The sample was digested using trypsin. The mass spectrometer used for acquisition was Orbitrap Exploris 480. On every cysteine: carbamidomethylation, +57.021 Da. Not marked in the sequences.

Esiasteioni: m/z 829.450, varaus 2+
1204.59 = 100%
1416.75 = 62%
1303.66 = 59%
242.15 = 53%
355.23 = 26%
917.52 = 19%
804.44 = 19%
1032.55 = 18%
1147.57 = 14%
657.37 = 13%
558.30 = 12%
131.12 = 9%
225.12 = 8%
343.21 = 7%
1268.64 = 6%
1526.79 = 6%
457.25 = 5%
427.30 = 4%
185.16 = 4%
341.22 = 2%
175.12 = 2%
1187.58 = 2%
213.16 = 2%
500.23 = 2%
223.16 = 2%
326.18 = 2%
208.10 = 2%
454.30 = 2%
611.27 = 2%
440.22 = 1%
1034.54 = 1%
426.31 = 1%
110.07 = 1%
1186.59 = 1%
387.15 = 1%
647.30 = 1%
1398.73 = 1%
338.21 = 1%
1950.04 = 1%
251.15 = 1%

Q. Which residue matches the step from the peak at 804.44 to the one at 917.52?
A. The separation is 113.08, consistent with leucine or isoleucine (L/I) at residue mass 113.08.

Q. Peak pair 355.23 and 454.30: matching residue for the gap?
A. Subtraction gives 99.07, which matches the residue mass of valine (V) (99.07).

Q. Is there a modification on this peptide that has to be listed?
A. Negative.

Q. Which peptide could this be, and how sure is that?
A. IQLVGDDLFVTNPAR
P(correct): 99%

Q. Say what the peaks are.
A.
| m/z | ion |
|---|---|
| 175.12 | y1 |
| 185.16 | internal LV-CO |
| 213.16 | internal LV |
| 225.12 | b2-NH3 |
| 242.15 | b2 |
| 326.18 | y3-NH3 |
| 338.21 | b3-NH3 |
| 341.22 | internal QLV |
| 343.21 | y3 |
| 355.23 | b3 |
| 387.15 | internal VGDD |
| 426.31 | a4 |
| 440.22 | y4-NH3 |
| 454.30 | b4 |
| 457.25 | y4 |
| 558.30 | y5 |
| 657.37 | y6 |
| 804.44 | y7 |
| 917.52 | y8 |
| 1032.55 | y9 |
| 1147.57 | y10 |
| 1186.59 | y11-H2O |
| 1187.58 | y11-NH3 |
| 1204.59 | y11 |
| 1303.66 | y12 |
| 1398.73 | y13-H2O |
| 1416.75 | y13 |
| 1526.79 | y14-H2O |

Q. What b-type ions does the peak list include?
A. b2, b3 and b4.

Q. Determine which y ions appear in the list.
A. y1, y3, y4, y5, y6, y7, y8, y9, y10, y11, y12 and y13.

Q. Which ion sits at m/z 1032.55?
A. m/z 1032.55 is y9: the last 9 residues (DLFVTNPAR), charge 1+.